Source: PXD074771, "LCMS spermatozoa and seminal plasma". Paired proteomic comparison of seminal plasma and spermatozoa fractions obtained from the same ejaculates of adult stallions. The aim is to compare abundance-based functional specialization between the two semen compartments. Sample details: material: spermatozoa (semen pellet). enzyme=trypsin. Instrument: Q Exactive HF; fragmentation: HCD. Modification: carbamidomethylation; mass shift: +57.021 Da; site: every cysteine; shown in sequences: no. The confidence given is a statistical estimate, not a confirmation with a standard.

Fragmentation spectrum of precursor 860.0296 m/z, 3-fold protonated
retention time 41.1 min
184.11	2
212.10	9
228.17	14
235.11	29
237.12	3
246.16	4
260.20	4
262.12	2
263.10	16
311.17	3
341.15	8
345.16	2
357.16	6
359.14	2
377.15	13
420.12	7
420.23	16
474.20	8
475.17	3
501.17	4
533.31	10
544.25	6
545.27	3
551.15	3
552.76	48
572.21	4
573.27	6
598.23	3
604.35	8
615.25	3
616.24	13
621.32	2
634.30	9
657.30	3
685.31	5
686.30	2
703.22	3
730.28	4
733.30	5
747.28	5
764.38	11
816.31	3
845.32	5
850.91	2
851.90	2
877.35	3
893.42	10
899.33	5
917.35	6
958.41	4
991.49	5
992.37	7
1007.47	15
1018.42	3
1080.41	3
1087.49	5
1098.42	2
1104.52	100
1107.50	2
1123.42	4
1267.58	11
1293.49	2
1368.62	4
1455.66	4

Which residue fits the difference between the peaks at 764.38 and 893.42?
Gap of 129.04 observed, consistent with residue mass 129.04 for glutamate (E).

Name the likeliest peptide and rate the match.
DFNPVCGSDMSTYPNECALCLK
Conf.: firm, 99%

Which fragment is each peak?
y2 +LK (260.20), y3 +C (420.23), y4 +L (533.31), y5 +A (604.35), y6 +C (764.38), y7 +E (893.42), y8 +N (1007.47), y9 +P (1104.52), y9 2+ (552.76), y10 +Y (1267.58), y10 2+ (634.30), y11 +T (1368.62), y12 +S (1455.66), b2 +DF (263.10), b3 +N (377.15), b4 +P (474.20), b5 +V (573.27), b6 +C (733.30), b8 +GS (877.35), b9 +D (992.37), b10 +M (1123.42), y9-NH3 (1087.49), y9-NH3 2+ (544.25), b3-H2O (359.14), b12-H2O (1293.49), a2 (235.11), a5 (545.27), NP-CO internal (184.11), NP internal (212.10), FN internal (262.12), NPV internal (311.17), PNE internal (341.15), CAL internal (345.16), PVC internal (357.16), CGSD internal (420.12), PNECA internal (572.21), PVCGSD internal (616.24)

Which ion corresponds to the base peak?
m/z 1104.52 is assigned as y9, that is, the last 9 residues (PNECALCLK), charge 1+.

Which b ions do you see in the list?
b2, b3, b4, b5, b6, b8, b9 and b10.